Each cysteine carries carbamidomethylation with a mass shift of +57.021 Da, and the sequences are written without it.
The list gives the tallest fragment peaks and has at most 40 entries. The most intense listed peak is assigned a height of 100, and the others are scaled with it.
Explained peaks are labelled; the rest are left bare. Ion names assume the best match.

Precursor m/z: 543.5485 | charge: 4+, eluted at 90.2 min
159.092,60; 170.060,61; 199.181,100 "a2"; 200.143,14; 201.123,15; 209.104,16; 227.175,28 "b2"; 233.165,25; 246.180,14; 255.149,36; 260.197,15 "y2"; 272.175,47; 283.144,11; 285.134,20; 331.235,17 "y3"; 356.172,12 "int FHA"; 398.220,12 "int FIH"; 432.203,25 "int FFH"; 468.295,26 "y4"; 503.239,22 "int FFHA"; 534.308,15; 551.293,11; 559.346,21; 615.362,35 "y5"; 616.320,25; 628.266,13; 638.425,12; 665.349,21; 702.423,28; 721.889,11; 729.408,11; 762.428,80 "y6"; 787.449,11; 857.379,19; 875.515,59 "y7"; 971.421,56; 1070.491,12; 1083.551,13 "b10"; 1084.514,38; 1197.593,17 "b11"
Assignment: LLFIHGTADDNVLFFHALK (0.99)
PTMs: none
Molecular formula: C104H155N25O26
Calculated mass: 2170.1575 Da
Cleavages seen: 9 of 18
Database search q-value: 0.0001
Observed mass: 2170.165 Da
Stretches of unproven order: F3-D10, L18-K19

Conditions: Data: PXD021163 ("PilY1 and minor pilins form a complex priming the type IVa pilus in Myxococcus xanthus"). In terms of species, the sample is from Myxococcus xanthus DK 1622. Recorded for this sample: strain: DK1622 derivative. The enzyme used for digestion was trypsin. Run on Q Exactive.